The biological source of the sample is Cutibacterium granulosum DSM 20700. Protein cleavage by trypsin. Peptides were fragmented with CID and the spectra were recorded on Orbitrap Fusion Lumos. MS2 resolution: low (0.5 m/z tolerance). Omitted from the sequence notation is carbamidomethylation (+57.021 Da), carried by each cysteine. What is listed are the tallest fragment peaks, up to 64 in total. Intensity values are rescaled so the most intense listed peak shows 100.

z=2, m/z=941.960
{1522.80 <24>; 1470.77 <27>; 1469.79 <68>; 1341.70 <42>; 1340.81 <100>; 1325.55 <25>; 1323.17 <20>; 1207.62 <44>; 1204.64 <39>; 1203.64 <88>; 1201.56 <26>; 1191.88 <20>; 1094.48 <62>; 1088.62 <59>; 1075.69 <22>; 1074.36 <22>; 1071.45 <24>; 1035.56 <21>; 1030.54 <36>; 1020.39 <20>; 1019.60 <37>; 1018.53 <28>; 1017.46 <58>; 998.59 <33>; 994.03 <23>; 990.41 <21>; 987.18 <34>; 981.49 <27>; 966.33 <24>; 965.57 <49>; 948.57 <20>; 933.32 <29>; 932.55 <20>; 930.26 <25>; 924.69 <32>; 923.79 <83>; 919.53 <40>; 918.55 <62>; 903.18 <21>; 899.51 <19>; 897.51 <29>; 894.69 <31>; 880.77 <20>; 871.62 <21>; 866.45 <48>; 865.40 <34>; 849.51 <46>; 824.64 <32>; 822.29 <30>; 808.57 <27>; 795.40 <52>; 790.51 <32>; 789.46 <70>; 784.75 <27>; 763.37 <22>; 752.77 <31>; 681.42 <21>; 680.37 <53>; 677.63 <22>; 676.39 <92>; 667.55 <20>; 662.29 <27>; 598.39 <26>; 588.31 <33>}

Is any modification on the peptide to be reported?
Nope.

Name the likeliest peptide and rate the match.
AGWVEHDAVEIWESVR
Estimated confidence: 0.99
Alternatives: n/a

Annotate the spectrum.
b6-H2O (662.29) | y5 (676.39) | b6 (680.37) | b6 isotope (681.42) | y6 (789.46) | y6 isotope (790.51) | b7 (795.40) | b8 (866.45) | y15-H2O^2+ (897.51) | y7 (918.55) | y7 isotope (919.53) | parent-H2O^2+ (933.32) | b9 (965.57) | y8 (1017.46) | y8 isotope (1018.53) | y9 (1088.62) | b10 (1094.48) | y10 (1203.64) | y10 isotope (1204.64) | b11 (1207.62) | y11 (1340.81) | y11 isotope (1341.70) | y12 (1469.79) | y12 isotope (1470.77) | b13 (1522.80)

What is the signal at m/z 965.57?
At m/z 965.57 the ion is b9, which denotes the first 9 residues (AGWVEHDAV), charge 1+.